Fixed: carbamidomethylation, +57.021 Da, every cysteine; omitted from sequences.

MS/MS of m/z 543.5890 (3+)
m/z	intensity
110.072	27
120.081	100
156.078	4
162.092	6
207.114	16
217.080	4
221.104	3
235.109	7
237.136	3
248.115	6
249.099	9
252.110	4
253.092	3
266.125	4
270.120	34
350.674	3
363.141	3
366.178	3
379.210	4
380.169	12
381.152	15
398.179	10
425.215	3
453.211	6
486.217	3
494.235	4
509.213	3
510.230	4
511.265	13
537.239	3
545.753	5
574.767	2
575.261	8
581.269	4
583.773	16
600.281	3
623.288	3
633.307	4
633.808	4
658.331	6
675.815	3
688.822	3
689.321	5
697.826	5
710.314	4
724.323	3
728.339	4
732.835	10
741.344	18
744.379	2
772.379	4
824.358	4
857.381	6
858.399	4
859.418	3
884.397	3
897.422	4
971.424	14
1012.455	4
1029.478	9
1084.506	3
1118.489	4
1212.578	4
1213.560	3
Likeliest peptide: FSEVHGAENFIQHN
Assignment confidence: 99%
PTMs: none; Formula: C72H101N21O23; Theoretical neutral mass: 1627.7379 Da; Error: +4.4 ppm; Matched intensity: 82%; Organism: Homo sapiens
Ions assigned: 270.12 (y2); 398.18 (y3); 511.27 (y4); 658.33 (y5); 772.38 (y6); 1029.48 (y9); 583.77 (y10^2+); 633.31 (y11^2+); 697.83 (y12^2+); 741.34 (y13^2+); 235.11 (b2); 600.28 (b5); 728.34 (b7); 857.38 (b8); 971.42 (b9); 486.22 (b9^2+); 1118.49 (b10); 252.11 (y2-H2O); 253.09 (y2-NH3); 380.17 (y3-H2O); 381.15 (y3-NH3); 494.24 (y4-NH3); 884.40 (y7-NH3); 1012.46 (y9-NH3); 574.77 (y10-H2O^2+); 575.26 (y10-NH3^2+); 688.82 (y12-H2O^2+); 689.32 (y12-NH3^2+); 732.84 (y13-NH3^2+); 1213.56 (b11-H2O); 207.11 (a2); 217.08 (int(SE)); 237.14 (int(VH)); 266.13 (int(QH)); 366.18 (int(EVH)); 379.21 (int(IQH)); 453.21 (int(SEVH)); 110.07 (Imm-H); 120.08 (Imm-F); 633.81 (y11^2+ isotope)

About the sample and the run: In terms of species, the sample is from Homo sapiens. Fragmentation used: HCD.